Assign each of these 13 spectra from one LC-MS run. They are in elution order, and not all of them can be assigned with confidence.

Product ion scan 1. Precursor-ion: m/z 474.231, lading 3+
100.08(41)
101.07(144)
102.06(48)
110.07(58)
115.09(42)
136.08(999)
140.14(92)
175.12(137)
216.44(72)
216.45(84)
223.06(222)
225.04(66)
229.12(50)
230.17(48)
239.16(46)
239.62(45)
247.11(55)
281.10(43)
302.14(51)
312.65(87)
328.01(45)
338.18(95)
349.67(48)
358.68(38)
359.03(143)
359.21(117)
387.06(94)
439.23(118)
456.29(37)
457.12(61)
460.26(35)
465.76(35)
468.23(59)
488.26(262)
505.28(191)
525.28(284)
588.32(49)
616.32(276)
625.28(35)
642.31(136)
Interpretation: (+229.16)-EEQYNSTYR picked at isotope +2 [98%]
Peak assignments: 101.07 imm. Q; 102.06 imm. E; 136.08 imm. Y; 175.12 y1+; 230.17 cleaved tag; 338.18 y2+; 359.21 b1+; 439.23 y3+; 460.26 a2+; 488.26 b2+; 588.32 a3+; 616.32 b3+

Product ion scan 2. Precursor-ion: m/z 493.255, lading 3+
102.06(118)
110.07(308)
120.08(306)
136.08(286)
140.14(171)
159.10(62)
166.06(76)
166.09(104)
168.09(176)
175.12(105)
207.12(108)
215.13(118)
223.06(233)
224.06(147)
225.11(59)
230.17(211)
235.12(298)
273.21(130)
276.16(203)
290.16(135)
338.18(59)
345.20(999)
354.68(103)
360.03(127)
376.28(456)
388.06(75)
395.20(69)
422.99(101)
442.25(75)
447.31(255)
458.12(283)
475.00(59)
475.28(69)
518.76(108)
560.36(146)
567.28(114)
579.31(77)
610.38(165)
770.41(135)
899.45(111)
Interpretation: (+229.16)-DPHEC(+57.02)YAK(+229.16) [99%]
Species: Homo sapiens
Peak assignments: 102.06 imm. E; 110.07 imm. H; 136.08 imm. Y; 207.12 PH-CO internal; 230.17 cleaved tag; 235.12 PH internal; 290.16 b3++; 345.20 b1+; 354.68 b4++; 376.28 y1+; 442.25 b2+; 447.31 y2+; 518.76 y6++; 567.28 y7++; 579.31 b3+; 610.38 y3+; 770.41 y4+; 899.45 y5+

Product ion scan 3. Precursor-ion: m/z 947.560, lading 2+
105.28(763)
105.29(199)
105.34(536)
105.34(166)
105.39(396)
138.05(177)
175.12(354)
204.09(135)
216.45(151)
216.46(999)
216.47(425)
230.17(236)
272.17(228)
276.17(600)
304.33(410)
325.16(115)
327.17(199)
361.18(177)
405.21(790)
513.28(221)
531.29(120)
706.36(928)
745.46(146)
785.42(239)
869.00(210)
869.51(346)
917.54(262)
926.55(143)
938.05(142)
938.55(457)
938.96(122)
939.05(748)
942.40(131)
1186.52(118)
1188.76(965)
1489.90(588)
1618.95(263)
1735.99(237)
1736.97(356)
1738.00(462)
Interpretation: (+229.16)-K(+229.16)GNM(+15.99)K(+229.16)INETR [30%]; alternatively (+229.16)-K(+229.16)K(+229.16)EDALN(+0.98)ETR picked at isotope +2 [10%]
Peak assignments under the best match: 175.12 y1+; 230.17 cleaved tag; 276.17 y2+; 405.21 y3+; 745.46 b7++; 938.55 prec-H2O++; 939.05 prec-NH3++; 1489.90 b7+; 1618.95 b8+

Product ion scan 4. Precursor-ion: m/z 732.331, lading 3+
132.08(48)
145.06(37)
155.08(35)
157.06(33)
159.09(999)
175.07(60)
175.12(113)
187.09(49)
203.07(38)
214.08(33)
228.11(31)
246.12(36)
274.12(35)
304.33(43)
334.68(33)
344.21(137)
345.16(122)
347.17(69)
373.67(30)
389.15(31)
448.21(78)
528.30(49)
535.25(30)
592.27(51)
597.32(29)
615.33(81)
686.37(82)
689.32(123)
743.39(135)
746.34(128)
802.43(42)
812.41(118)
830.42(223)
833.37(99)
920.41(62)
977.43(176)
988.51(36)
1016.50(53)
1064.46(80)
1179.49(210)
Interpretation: (+229.16)-NPSSAGSWN(+0.98)SGSSGPGSTGN(+0.98)R [98%]
Species: Homo sapiens
Peak assignments: 145.06 GS internal; 155.08 GP internal; 157.06 SS-H2O internal; 159.09 imm. W; 175.07 SS internal; 175.12 y1+; 203.07 N(+0.98)S internal; 246.12 SW-CO internal; 274.12 SW internal; 344.21 b1+; 345.16 y7++; 347.17 y3+; 373.67 y8++; 389.15 SWN(+0.98) internal; 448.21 y4+; 528.30 b3+; 535.25 y5+; 592.27 y6+; 597.32 b4-H2O+; 615.33 b4+; 686.37 b5+; 689.32 y7+; 743.39 b6+; 746.34 y8+; 802.43 a7+; 812.41 b7-H2O+; 830.42 b7+; 833.37 y9+; 920.41 y10+; 977.43 y11+; 988.51 a8+; 1016.50 b8+; 1064.46 y12+; 1179.49 y13+

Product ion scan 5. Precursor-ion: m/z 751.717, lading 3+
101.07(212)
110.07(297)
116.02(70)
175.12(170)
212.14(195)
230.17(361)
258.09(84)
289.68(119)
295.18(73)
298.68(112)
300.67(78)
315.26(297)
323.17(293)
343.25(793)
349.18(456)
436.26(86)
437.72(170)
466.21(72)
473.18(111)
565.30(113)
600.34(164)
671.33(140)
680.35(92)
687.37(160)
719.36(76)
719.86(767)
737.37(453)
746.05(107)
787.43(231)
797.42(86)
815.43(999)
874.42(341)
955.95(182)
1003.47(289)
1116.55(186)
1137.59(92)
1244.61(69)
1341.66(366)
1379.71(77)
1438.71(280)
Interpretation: (+229.16)-IPC(+57.02)SQPPQIEHGTIN(+0.98)SSR picked at isotope +2 [85%]
Species: Homo sapiens
Peak assignments: 101.07 imm. Q; 110.07 imm. H; 175.12 y1+; 230.17 cleaved tag; 315.26 a1+; 323.17 QPP internal; 343.25 b1+; 349.18 y3+; 436.26 PPQI internal; 473.18 PC(+57.02)SQ internal; 565.30 PPQIE internal; 600.34 b3+; 687.37 b4+; 787.43 a5+; 797.42 b5-H2O+; 815.43 b5+; 1137.59 b8+; 1379.71 b10+

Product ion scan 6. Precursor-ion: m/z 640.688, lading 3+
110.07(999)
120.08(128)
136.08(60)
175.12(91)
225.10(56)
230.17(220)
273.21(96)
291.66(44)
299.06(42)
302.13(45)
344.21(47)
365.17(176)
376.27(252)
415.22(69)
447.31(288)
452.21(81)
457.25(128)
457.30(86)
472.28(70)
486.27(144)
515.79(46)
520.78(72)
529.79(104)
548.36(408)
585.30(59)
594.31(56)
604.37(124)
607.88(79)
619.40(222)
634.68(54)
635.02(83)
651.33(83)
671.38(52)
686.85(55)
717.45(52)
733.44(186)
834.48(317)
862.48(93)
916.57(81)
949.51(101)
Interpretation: (+229.16)-NLFLN(+0.98)HSENATAK(+229.16) picked at isotope +2 [85%]; alternatively (+229.16)-NLFLNHSENATAK(+229.16) picked at isotope +3 [5%]
Deamidation and a 13C precursor both add about 1 Da.
Peak assignments under the best match: 110.07 imm. H; 120.08 imm. F; 225.10 HS internal; 230.17 cleaved tag; 344.21 b1+; 376.27 y1+; 447.31 y2+; 457.30 b2+; 548.36 y3+; 604.37 b3+; 619.40 y4+; 717.45 b4+; 733.44 y5+; 862.48 y6+; 949.51 y7+

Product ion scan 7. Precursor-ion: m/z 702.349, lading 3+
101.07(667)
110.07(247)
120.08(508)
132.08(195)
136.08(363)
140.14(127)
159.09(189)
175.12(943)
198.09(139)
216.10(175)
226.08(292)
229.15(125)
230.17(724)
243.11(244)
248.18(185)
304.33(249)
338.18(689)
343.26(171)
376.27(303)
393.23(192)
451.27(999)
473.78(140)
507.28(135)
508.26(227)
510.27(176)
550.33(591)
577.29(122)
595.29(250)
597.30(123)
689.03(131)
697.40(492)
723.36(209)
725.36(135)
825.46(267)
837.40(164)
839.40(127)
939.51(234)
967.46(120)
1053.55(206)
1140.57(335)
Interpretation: (+229.16)-YN(+0.98)SQNQSNNQFVLYR [95%]
Species: Homo sapiens
Peak assignments: 101.07 imm. Q; 120.08 imm. F; 136.08 imm. Y; 175.12 y1+; 198.09 SQ-H2O internal; 216.10 SQ internal; 230.17 cleaved tag; 243.11 QN internal; 338.18 y2+; 393.23 b1+; 451.27 y3+; 508.26 b2+; 550.33 y4+; 577.29 b3-H2O+; 595.29 b3+; 697.40 y5+; 723.36 b4+; 825.46 y6+; 837.40 b5+; 939.51 y7+; 1053.55 y8+; 1140.57 y9+

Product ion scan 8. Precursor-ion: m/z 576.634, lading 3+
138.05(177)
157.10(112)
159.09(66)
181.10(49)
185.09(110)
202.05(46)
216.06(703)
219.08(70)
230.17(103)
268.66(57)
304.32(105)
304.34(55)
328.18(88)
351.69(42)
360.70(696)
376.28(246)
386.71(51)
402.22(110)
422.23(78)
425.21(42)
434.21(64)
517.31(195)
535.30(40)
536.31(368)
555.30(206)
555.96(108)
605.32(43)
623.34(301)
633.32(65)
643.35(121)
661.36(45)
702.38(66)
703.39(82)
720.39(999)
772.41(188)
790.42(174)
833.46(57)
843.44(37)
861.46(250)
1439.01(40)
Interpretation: (+229.16)-LGNWSAM(+15.99)PSC(+57.02)K(+229.16) picked at isotope +3 [70%]; alternatively (+229.16)-LGNW(+15.99)SAMPSC(+57.02)K(+229.16) picked at isotope +3 [15%]; alternatively (+229.16)-LGN(+0.98)WSAM(+15.99)PSC(+57.02)K(+229.16) picked at isotope +2 [15%]
Species: Homo sapiens
Peak assignments under the best match: 157.10 PS-CO internal; 159.09 imm. W; 185.09 PS internal; 219.08 AM(+15.99) internal; 230.17 cleaved tag; 268.66 y2++; 351.69 y4-H2O++; 360.70 y4++; 376.28 y1+; 402.22 y5-CH4SO++; 425.21 y5-H2O++; 434.21 y5++; 536.31 y2+; 605.32 y3-H2O+; 623.34 y3+; 702.38 y4-H2O+; 703.39 y4-H2O+ 13C; 720.39 y4+

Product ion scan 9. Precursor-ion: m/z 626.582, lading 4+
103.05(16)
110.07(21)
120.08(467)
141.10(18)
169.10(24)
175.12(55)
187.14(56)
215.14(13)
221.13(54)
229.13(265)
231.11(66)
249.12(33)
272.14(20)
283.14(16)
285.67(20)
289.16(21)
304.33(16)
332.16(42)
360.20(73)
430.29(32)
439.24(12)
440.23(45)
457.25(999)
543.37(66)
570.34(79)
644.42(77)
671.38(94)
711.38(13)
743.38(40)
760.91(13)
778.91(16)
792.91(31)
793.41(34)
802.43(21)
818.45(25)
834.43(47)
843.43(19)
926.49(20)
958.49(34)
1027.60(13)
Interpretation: (+229.16)-TVLTPATNHM(+15.99)GN(+0.98)VTFTIPANR picked at isotope +2 [70%]; alternatively (+229.16)-TVLTPATNHM(+15.99)GNVTFTIPANR picked at isotope +3 [10%]; alternatively (+229.16)-TVLTPATN(+0.98)HM(+15.99)GNVTFTIPANR picked at isotope +2 [10%]
Deamidation and a 13C precursor both add about 1 Da.
Species: Homo sapiens
Peak assignments under the best match: 110.07 imm. H; 120.08 imm. F; 141.10 PA-CO internal; 169.10 PA internal; 175.12 y1+; 187.14 LT-CO internal; 215.14 LT internal; 221.13 TF-CO internal; 229.13 y4++; 231.11 TF-H2O internal; 249.12 TF internal; 272.14 y2-NH3+; 283.14 PAN internal; 285.67 y5++; 289.16 y2+; 360.20 y3+; 430.29 b2+; 439.24 y4-H2O+; 440.23 y4-NH3+; 457.25 y4+; 543.37 b3+; 570.34 y5+; 644.42 b4+; 671.38 y6+; 818.45 y7+; 1027.60 b8+

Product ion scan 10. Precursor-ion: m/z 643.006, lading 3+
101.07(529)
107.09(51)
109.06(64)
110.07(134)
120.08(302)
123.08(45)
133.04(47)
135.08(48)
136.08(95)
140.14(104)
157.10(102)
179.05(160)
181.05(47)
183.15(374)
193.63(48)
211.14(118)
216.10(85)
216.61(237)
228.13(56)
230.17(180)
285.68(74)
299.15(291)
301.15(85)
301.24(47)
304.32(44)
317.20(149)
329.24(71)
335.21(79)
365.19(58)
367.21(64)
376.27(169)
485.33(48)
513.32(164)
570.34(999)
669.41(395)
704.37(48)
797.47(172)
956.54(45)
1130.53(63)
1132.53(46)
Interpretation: (+229.16)-SPVGVQPILNEHTFC(+57.02) [80%]
Peak assignments: 101.07 imm. Q; 110.07 imm. H; 120.08 imm. F; 133.04 imm. C(cam); 157.10 VG internal; 179.05 y1+; 183.15 PI-CO internal; 211.14 PI internal; 228.13 VQ internal; 230.17 cleaved tag; 317.20 b1+; 485.33 a3+; 513.32 b3+; 570.34 b4+; 669.41 b5+; 704.37 PILNEH internal; 797.47 b6+; 1130.53 y9+

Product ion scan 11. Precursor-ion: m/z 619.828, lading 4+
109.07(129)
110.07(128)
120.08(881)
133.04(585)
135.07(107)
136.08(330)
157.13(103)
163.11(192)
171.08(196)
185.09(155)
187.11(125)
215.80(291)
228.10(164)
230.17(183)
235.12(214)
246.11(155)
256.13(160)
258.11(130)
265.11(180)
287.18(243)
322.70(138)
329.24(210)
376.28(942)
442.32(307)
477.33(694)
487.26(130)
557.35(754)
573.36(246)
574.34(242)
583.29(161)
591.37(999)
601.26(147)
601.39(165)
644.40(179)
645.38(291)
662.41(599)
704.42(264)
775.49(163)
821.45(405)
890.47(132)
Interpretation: (+229.16)-VIDFN(+0.98)C(+57.02)TTSSVSSALANTK(+229.16) picked at isotope +2 [75%]; alternatively (+229.16)-VIDFNC(+57.02)TTSSVSSALANTK(+229.16) picked at isotope +3 [15%]
Deamidation and a 13C precursor both add about 1 Da.
Species: Homo sapiens
Peak assignments under the best match: 120.08 imm. F; 133.04 imm. C(cam); 187.11 SV internal; 228.10 SSA-H2O internal; 230.17 cleaved tag; 246.11 SSA internal; 287.18 y3-H2O++; 322.70 y4-H2O++; 329.24 b1+; 376.28 y1+; 442.32 b2+; 477.33 y2+; 557.35 b3+; 573.36 y3-H2O+; 574.34 y3-NH3+; 591.37 y3+; 644.40 y4-H2O+; 645.38 y4-NH3+; 662.41 y4+; 704.42 b4+; 775.49 y5+

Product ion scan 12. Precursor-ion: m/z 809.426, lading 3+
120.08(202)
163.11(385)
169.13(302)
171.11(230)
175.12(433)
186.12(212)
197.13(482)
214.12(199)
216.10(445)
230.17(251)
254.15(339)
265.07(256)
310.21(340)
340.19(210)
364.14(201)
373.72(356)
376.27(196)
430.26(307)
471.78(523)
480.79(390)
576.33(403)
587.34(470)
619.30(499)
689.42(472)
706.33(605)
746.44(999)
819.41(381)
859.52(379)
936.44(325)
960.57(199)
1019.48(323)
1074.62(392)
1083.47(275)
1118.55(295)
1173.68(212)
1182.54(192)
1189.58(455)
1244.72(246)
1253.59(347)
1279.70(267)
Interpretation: (+229.16)-AGAFLGLTNVAVM(+15.99)N(+0.98)LSGNC(+57.02)LR picked at isotope +2 [85%]
Species: Homo sapiens
Peak assignments: 120.08 imm. F; 175.12 y1+; 576.33 b4+; 619.30 y5+; 689.42 b5+; 706.33 y6+; 746.44 b6+; 819.41 y7+; 859.52 b7+; 960.57 b8+; 1074.62 b9+; 1173.68 b10+; 1244.72 b11+

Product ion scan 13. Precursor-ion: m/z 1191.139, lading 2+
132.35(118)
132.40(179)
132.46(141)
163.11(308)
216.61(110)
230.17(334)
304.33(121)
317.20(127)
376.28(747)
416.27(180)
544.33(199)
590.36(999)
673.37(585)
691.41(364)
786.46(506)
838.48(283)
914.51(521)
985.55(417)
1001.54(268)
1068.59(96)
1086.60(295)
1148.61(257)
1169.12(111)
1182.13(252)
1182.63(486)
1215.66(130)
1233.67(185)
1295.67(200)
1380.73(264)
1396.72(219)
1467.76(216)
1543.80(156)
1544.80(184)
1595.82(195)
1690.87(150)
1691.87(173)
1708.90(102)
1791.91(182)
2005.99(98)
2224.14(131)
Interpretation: (+229.16)-SVQEIQATFFYFTPN(+0.98)K(+229.16) picked at isotope +2 [80%]; alternatively (+229.16)-SVQEIQATFFYFTPNK(+229.16) picked at isotope +3 [5%]
Deamidation and a 13C precursor both add about 1 Da.
Peak assignments under the best match: 230.17 cleaved tag; 317.20 b1+; 376.28 y1+; 416.27 b2+; 544.33 b3+; 673.37 b4+; 786.46 b5+; 914.51 b6+; 985.55 b7+; 1068.59 b8-H2O+; 1086.60 b8+; 1215.66 b9-H2O+; 1233.67 b9+; 1380.73 b10+; 1543.80 b11+; 1544.80 b11+ 13C; 1690.87 b12+; 1691.87 b12+ 13C; 1791.91 b13+

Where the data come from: In terms of species, the sample is from Homo sapiens. The study asked whether plasma protein N-glycosylation sites can serve as biomarkers for early diagnosis of lung adenocarcinoma. Plasma from stage I lung adenocarcinoma patients and healthy controls was TMT-labelled, enriched for N-glycopeptides and analysed by LC-MS/MS. Only a few fraction runs of one multiplexed set are deposited here. The protein sample was treated with trypsin for digestion. MS/MS on Q Exactive HF, fragmentation by HCD.